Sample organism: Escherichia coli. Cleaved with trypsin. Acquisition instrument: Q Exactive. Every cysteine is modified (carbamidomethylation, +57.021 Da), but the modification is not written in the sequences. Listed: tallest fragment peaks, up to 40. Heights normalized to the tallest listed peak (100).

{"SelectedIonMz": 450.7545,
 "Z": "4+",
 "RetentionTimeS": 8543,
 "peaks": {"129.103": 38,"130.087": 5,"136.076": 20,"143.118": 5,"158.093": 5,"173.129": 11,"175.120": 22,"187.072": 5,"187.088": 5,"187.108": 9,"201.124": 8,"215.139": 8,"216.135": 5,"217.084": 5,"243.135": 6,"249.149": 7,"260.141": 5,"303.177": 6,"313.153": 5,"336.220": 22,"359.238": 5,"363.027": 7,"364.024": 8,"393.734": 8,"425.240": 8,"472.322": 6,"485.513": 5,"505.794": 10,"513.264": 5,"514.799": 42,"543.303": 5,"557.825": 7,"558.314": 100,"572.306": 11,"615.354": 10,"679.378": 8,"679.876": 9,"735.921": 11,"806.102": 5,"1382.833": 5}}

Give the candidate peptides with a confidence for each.
NSKIEISELN[+0.9840]RVIQR
Probability correct: 0.98
Lower-ranked matches: nothing close

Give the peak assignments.
y1 = 175.120; y2 = 303.177; y5²⁺ = 336.220; y6²⁺ = 393.734; y8²⁺ = 514.799; y9²⁺ = 558.314; y11²⁺ = 679.378; y12²⁺ = 735.921; b5 = 572.306; y1-NH3 = 158.093; y8-H2O²⁺ = 505.794; b3-NH3 = 313.153; internal-IS-CO = 173.129; internal-IS = 201.124; internal-IE-CO = 215.139; internal-SK = 216.135; internal-SE = 217.084; internal-IE = 243.135; y11²⁺ M+1 = 679.876

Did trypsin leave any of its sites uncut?
2, C-terminal to K3 and R11.